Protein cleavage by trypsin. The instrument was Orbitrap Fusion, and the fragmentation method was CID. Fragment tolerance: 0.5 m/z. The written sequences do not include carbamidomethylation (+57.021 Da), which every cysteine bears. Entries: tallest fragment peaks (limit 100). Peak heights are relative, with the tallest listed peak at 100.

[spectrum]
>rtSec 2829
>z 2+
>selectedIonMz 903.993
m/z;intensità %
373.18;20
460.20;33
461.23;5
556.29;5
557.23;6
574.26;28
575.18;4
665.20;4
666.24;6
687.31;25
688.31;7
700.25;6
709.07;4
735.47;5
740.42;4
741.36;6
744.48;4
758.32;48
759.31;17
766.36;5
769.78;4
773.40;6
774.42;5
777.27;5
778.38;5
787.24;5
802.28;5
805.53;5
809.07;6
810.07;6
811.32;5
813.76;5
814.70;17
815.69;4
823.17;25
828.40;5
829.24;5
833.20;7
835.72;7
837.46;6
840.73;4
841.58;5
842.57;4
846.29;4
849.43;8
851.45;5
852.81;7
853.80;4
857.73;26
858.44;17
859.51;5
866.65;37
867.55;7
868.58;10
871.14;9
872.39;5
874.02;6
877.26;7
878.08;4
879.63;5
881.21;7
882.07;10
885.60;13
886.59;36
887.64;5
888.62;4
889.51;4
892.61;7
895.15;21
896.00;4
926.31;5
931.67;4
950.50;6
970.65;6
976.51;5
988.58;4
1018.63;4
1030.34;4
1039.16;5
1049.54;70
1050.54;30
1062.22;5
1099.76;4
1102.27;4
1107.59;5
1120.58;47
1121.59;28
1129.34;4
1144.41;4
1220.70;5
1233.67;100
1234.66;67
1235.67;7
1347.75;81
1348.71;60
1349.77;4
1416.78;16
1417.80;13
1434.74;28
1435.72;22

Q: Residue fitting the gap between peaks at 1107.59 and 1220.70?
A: The step is 113.11; leucine or isoleucine (L/I) has residue mass 113.08 and matches it.

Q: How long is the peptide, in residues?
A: 17 amino acid residues.

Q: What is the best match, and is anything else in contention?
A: DFQPVLHLVALNSPLSG (99%)

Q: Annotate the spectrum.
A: 373.18: y4 | 460.20: y5 | 461.23: y5 M+1 | 556.29: y6-H2O | 557.23: y6-NH3 | 574.26: y6 | 575.18: y6 M+1 | 687.31: y7 | 688.31: y7 M+1 | 700.25: b6 | 740.42: y8-H2O | 741.36: y8-NH3 | 758.32: y8 | 759.31: y8 M+1 | 823.17: b15++ | 866.65: b16++ | 895.15: precursor-H2O++ | 950.50: b8 | 1049.54: b9 | 1050.54: b9 M+1 | 1107.59: y11 | 1120.58: b10 | 1121.59: b10 M+1 | 1220.70: y12 | 1233.67: b11 | 1234.66: b11 M+1 | 1347.75: b12 | 1348.71: b12 M+1 | 1416.78: y14 | 1417.80: y14 M+1 | 1434.74: b13 | 1435.72: b13 M+1

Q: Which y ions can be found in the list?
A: y4, y5, y6, y7, y8, y11, y12 and y14.